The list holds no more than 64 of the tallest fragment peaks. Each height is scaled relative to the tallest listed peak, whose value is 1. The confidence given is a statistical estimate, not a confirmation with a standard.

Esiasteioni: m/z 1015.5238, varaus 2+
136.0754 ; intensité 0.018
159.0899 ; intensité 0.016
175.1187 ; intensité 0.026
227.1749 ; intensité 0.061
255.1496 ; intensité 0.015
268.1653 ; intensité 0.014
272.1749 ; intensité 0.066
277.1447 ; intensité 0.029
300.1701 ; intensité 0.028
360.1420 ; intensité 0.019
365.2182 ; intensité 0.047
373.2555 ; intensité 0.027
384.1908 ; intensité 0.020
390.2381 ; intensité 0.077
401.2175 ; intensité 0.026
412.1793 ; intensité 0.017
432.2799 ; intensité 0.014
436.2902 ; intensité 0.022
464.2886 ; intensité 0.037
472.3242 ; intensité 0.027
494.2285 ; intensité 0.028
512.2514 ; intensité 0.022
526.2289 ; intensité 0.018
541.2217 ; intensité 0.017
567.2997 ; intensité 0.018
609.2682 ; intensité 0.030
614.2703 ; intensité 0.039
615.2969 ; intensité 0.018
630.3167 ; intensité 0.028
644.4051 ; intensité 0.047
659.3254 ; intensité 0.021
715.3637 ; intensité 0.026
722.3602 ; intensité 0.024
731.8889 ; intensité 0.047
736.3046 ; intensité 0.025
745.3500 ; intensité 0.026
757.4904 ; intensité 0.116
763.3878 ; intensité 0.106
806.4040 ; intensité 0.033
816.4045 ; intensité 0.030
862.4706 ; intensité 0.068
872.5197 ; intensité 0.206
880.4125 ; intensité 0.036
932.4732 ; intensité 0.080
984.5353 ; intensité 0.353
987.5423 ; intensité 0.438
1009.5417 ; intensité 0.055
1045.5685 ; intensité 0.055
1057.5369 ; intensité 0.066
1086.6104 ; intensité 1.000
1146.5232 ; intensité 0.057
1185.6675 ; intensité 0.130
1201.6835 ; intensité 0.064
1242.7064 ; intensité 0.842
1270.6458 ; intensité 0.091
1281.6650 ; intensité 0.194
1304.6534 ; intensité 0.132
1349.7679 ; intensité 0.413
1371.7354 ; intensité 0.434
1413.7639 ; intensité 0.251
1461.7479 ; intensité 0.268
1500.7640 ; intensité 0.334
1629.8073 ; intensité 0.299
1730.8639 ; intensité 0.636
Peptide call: WLTEEEGVVDDITAVVVR [near certain]
Share of listed intensity explained: 61%; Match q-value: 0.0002; Source protein: PPM-type phosphatase domain-containing protein (PPAR00522_LOCUS8103, A0A7S0YI47); Observed mass: 2029.033 Da
Fragment ions: 1086.61 [y10], 1242.71 [y12], 1730.86 [y16], 987.54 [y9], 1371.74 [y13], 1500.76 [y14], 1629.81 [y15], 872.52 [y8], 1185.67 [y11], 757.49 [y7], 272.17 [a2], 644.41 [y6], 806.40 [y15-18^2+], 300.17 [b2], 373.26 [y3], 472.32 [y4], 401.22 [b3], 175.12 [y1], 512.25 [b4-18], 159.09 [immonium W]

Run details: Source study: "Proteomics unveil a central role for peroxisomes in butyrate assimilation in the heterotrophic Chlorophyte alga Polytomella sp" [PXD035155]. Material from Polytomella sp. SAG 198.80 was analysed. Cleaved with trypsin. Measurements were performed with Q Exactive HF as the instrument.